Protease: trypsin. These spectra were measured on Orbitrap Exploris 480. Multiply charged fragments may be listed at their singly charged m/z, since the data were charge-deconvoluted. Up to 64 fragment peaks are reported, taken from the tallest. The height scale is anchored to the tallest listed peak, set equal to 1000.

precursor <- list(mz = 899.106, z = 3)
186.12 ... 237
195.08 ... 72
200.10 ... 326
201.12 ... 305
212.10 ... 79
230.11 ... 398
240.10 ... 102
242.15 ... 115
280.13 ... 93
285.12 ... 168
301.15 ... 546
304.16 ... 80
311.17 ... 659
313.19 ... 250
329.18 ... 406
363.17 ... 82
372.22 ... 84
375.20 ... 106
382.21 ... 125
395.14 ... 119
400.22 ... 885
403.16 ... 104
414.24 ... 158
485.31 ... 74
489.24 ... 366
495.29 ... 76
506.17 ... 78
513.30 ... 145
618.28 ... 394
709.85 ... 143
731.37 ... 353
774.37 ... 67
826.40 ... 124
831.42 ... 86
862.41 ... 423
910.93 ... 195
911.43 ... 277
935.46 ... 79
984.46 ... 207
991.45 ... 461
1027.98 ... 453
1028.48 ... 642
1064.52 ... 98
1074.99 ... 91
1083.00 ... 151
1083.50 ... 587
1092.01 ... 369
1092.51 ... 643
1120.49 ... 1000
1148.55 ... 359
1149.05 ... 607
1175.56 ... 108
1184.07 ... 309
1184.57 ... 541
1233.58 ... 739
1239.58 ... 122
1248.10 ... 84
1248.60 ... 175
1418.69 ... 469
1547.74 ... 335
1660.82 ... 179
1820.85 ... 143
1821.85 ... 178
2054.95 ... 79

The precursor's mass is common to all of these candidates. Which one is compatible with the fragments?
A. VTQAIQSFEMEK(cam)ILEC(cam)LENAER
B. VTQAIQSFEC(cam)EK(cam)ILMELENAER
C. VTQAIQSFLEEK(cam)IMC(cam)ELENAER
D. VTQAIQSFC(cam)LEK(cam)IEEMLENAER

Candidate D, VTQAIQSFC(cam)LEK(cam)IEEMLENAER. Totals of matched b and y ions: 18 for A, 19 for B, 18 for C and 27 for D.

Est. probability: 90%
Assigned peaks: y9 at 1120.49 | b4 at 400.22 | y10 at 1233.58 | b3-H2O at 311.17 | y17 2+ M+1 at 1092.51 | y16 2+ M+1 at 1028.48 | y18 2+ M+1 at 1149.05 | y17-NH3 2+ at 1083.50 | int TQA at 301.15 | y19 2+ M+1 at 1184.57 | y11 at 1418.69 | y8 at 991.45 | y16 2+ at 1027.98 | y7 at 862.41 | b3 at 329.18 | int TQ at 230.11 | y5 at 618.28 | y17 2+ at 1092.01 | y4 at 489.24 | y18 2+ at 1148.55 | y6 at 731.37 | y12 at 1547.74 | int QA at 200.10 | y19 2+ at 1184.07 | b2 at 201.12 | y14 2+ M+1 at 911.43 | int QAI at 313.19 | y15 2+ at 984.46 | y14 2+ at 910.93 | y13 at 1660.82 | y14 M+1 at 1821.85 | y20 2+ M+1 at 1248.60 | int TQAI at 414.24 | y17-H2O 2+ at 1083.00 | b5 at 513.30 | y11 2+ at 709.85 | y14 at 1820.85 | b4-H2O at 382.21 | y20-NH3 2+ at 1239.58 | int SFC(cam) at 395.14 | int IQ at 242.15 | y19-NH3 2+ at 1175.56 | y3 at 375.20 | int C(cam)LE at 403.16 | a4 at 372.22 | y20 2+ at 1248.10 | int QSF at 363.17 | y2 at 304.16 | y16 at 2054.95 | int TQ-H2O at 212.10 | b5-H2O at 495.29 | a5 at 485.31 | y12 2+ at 774.37